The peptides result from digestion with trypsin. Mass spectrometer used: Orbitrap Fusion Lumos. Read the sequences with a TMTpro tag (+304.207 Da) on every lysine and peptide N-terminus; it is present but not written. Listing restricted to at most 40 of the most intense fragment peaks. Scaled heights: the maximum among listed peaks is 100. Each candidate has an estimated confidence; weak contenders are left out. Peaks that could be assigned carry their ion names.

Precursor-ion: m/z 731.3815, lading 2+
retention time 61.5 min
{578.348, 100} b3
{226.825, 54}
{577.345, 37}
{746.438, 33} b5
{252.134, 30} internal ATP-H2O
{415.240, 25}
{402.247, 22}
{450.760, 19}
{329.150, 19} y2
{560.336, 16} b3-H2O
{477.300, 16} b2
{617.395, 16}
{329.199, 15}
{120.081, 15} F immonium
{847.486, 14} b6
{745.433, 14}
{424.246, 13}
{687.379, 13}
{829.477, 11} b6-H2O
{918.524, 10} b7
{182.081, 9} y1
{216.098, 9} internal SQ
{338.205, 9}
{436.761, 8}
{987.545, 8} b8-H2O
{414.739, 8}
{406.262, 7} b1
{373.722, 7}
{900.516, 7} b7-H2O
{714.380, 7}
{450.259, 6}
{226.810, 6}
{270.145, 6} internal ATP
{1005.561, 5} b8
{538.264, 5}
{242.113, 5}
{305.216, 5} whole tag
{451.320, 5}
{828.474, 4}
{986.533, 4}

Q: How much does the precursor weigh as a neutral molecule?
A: Computed: 1460.748 Da. Method: (m/z − 1.00728) × 2.

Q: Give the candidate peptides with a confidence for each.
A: TATPATASQFY 0.99

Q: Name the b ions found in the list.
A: b1, b2, b3, b5, b6, b7 and b8.

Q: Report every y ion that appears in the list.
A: y1 and y2.